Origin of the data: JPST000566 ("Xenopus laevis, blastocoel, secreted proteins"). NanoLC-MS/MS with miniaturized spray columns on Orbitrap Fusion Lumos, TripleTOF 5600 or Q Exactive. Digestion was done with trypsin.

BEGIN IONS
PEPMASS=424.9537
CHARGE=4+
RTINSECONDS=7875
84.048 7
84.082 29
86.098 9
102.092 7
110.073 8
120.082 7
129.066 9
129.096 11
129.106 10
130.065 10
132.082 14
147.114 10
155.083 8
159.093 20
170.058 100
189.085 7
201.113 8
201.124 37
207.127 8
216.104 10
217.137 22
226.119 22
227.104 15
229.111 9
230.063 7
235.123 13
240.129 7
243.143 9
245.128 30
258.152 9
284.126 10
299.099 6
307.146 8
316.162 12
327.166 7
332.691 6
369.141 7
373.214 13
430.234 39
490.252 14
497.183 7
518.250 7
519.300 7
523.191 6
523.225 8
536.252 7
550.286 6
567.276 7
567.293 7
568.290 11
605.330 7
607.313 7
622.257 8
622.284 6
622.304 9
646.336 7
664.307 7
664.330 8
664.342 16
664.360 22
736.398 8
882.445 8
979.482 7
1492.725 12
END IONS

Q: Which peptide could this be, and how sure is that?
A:
* WEC[Carbamidomethyl]NKPFAPHGPEK (confidence 99%)

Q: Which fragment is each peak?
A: 430.234 y4, 84.082 K-NH3 immonium, 159.093 W immonium, 664.342 y6, 490.252 y9^2, 373.214 y3, 316.162 internal PFA, 1492.725 y13-H2O, 284.126 internal GPE, 130.065 y2-NH3^2, 147.114 y1, 258.152 y2-H2O, 110.073 H immonium, 882.445 y8, 567.293 y5, 327.166 y9^3, 120.082 F immonium, 979.482 y9, 646.336 y6-H2O, 550.286 internal PFAPH

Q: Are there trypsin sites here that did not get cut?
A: No, none.

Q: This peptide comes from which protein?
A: Ephrin-A1 (efna1, P52794), residues 100 to 113 (not unique: other genes encoding it, 5).

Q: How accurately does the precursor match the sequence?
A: The theoretical value, m/z 424.9530, yields a relative error of +1.7 ppm.

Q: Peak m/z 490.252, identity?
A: The identity of the m/z 490.252 peak is y9^2: the last 9 residues (PFAPHGPEK), charge 2+.